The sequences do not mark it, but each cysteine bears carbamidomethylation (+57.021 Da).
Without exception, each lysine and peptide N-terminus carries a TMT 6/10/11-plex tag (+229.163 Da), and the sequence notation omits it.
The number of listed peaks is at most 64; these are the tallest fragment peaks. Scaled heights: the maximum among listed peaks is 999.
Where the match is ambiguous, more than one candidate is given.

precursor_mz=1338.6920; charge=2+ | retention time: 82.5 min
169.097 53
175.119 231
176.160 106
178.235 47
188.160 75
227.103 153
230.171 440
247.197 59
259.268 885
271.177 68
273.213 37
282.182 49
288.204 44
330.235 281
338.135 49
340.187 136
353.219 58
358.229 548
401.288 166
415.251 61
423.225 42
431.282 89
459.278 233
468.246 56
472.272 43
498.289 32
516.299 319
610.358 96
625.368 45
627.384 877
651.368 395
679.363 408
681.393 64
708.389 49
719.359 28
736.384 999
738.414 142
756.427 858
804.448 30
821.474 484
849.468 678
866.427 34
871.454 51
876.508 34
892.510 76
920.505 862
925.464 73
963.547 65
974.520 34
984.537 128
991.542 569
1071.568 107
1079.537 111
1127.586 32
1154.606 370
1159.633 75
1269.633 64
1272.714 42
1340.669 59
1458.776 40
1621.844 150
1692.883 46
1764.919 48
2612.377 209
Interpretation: QTGYGIAAPALADM(+15.99)SLDEPEIIR
Certainty: 99%
Not ruled out: none in contention
PTMs: oxidation on M14
Molecular formula: C114[13C]4H191N28[15N]O39S
Calculated mass: 2675.3679 Da
Precursor mass error: +0.6 ppm
Bonds covered: 19 of 22
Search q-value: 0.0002
Protein match: Stage IV sporulation protein A (spoIVA, P35149)
Peak assignments:
169.097  internal AP
175.119  y1
227.103  internal EP
230.171  tag ion
271.177  y2-NH3
282.182  internal PAL
288.204  y2
330.235  a1
340.187  internal PEI
353.219  internal IAAP
358.229  b1
401.288  y3
431.282  a2
459.278  b2
468.246  internal PALAD
498.289  b3-H2O
516.299  b3
610.358  y5-NH3
627.384  y5
651.368  a4
679.363  b4
708.389  a5
719.359  b5-NH3
736.384  b5
738.414  y6-H2O
756.427  y6
821.474  a6
849.468  b6
871.454  y7
892.510  a7
920.505  b7
963.547  a8
974.520  b8-NH3
984.537  y8
991.542  b8
1071.568  y9
1154.606  y10-CH4SO
1159.633  b10
1269.633  y11-CH4SO
1272.714  b11
1340.669  y12-CH4SO
1458.776  b13
1621.844  y15-CH4SO
1692.883  y16-CH4SO

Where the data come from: The sample analysed here came from Bacillus subtilis PY79. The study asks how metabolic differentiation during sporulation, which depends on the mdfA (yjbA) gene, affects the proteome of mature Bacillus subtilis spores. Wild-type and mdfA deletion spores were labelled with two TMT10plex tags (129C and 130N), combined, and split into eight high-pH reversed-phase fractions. Recorded for this sample: strain: PY79; material: mature spores; extract: high pH reversed-phase peptide fraction; fraction: 2. The protease used was trypsin. Instrument = Orbitrap Fusion.